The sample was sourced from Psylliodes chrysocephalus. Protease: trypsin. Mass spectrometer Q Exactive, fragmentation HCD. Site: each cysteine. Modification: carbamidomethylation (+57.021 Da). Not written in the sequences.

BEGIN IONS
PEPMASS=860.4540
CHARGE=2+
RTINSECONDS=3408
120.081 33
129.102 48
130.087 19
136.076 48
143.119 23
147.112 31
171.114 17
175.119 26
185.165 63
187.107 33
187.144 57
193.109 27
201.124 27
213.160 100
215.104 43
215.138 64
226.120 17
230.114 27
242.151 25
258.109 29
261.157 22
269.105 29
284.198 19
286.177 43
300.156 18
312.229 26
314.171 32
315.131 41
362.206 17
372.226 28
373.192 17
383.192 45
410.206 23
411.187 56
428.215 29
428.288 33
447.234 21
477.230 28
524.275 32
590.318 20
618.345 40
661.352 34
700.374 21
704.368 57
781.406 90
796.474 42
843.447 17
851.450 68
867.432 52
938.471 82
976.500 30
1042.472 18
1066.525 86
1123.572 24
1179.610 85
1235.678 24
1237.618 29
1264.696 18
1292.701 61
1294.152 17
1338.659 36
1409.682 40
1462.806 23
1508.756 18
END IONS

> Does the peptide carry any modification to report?
No, there is none to report.

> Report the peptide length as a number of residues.
Length: 17 residues.

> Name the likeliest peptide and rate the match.
QEGILLQAYGSLGGTGR
Chance of being right: 99%

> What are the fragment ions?
m/z 175.119: y1
m/z 447.234: y5
m/z 704.368: y8
m/z 867.432: y9
m/z 938.471: y10
m/z 1066.525: y11
m/z 1179.610: y12
m/z 590.318: y12++
m/z 1292.701: y13
m/z 1462.806: y15
m/z 258.109: b2
m/z 315.131: b3
m/z 428.215: b4
m/z 410.206: b4-H2O
m/z 411.187: b4-NH3
m/z 524.275: b5-NH3
m/z 230.114: a2
m/z 851.450: parent-H2O++
m/z 284.198: internal-GIL
m/z 300.156: internal-EGI
m/z 136.076: Y immonium
Probably mixed in: VLVATNFDTVALDTNK [z=2] - y1 147.112, b2 213.160, y2 261.157, b3 312.229, y3 362.206, y4 477.230, y6 661.352, y9 976.500, y10 1123.572, y12 1338.659, y14 1508.756